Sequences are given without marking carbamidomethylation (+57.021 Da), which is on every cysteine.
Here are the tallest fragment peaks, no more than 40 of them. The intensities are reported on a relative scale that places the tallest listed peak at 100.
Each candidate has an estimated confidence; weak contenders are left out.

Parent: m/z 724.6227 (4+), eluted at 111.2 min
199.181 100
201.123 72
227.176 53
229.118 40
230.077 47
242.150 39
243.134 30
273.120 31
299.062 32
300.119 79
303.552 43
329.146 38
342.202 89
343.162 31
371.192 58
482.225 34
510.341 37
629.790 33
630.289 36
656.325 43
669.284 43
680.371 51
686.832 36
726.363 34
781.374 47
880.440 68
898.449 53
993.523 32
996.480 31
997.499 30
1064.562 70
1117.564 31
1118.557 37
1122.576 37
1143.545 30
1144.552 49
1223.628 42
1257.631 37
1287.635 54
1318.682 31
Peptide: IQEVEGLEVVAVNDLTDDDM(ox)LAHLLK (0.60)
Interpreted peaks: 342.202 internal LEV; 880.440 b8-H2O; 371.192 b3; 1287.635 y11; 898.449 b8; 656.325 b6; 1223.628 y11-CH4SO; 242.150 b2; 329.146 internal VND; 510.341 y4; 1122.576 y10-CH4SO; 343.162 internal NDL
Probable co-eluting peptide: SANIALVVYADGEK (2+), giving 273.120 b3; 781.374 y7; 993.523 y9; 1064.562 y10

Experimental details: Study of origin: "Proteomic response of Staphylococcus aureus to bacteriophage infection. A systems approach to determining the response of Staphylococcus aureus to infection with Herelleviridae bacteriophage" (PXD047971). Sample organism: Staphylococcus aureus. Sample conditions: strain: SA191REV (sequence type 239); material: cells; medium: LB. Protein cleavage by trypsin. Which instrument? Q Exactive HF.